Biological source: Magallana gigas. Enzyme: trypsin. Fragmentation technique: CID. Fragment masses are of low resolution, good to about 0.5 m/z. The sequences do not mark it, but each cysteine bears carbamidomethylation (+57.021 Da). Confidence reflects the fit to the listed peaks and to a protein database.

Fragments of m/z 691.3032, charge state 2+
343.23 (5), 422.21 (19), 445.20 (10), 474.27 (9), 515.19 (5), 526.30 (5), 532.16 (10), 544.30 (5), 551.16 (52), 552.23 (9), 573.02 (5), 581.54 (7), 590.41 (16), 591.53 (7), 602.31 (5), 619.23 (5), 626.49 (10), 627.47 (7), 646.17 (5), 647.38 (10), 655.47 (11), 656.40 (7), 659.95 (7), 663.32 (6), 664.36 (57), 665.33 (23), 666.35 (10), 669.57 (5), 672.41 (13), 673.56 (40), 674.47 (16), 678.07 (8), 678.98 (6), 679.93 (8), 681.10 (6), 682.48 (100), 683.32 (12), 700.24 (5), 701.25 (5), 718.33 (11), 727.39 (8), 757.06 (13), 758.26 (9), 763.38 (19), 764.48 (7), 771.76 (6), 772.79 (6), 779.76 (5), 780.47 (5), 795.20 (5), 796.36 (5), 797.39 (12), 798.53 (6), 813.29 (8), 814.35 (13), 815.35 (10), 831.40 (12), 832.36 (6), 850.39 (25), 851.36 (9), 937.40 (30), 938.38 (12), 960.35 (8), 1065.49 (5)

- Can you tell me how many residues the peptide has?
  Number of residues: 12.

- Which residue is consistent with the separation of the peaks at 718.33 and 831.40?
  The peaks are 113.07 apart, matching leucine or isoleucine (L/I) with residue mass 113.08.

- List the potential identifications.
  SDNQSSVIECSR
Certainty: 0.99

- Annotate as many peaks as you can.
  422.21 y3; 551.16 y4; 664.36 y5; 763.38 y6; 850.39 y7; 937.40 y8; 1065.49 y9; 590.41 y10^2+; 445.20 b4; 532.16 b5; 619.23 b6; 718.33 b7; 831.40 b8; 960.35 b9; 515.19 b5-NH3; 700.24 b7-H2O; 701.25 b7-NH3; 813.29 b8-H2O; 814.35 b8-NH3; 682.48 precursor-H2O^2+; 552.23 y4 13C; 665.33 y5 13C; 764.48 y6 13C; 851.36 y7 13C; 938.38 y8 13C